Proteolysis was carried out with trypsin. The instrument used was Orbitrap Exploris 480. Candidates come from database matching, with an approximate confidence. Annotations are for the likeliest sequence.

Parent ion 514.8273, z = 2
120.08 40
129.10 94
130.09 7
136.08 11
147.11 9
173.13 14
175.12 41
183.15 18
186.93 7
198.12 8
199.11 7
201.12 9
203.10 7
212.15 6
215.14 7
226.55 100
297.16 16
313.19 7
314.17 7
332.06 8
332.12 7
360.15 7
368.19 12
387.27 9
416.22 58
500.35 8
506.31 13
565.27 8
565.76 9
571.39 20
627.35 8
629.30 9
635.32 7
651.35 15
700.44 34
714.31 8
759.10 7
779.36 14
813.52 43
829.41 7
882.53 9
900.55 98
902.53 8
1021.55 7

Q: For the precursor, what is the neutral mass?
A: Result 1027.640 Da; calc: (m/z − 1.00728) × 2.

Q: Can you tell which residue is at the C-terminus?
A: Arginine (R)

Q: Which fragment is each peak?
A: {"175.12": "y1+", "198.12": "b2-H2O+", "199.11": "b2-NH3+", "314.17": "LEA internal", "387.27": "y3+", "500.35": "y4+", "506.31": "precursor-NH3++", "571.39": "y5+", "700.44": "y6+", "813.52": "y7+", "882.53": "y8-H2O+", "900.55": "y8+"}

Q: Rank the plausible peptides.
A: KSLEALIVR
How sure: very high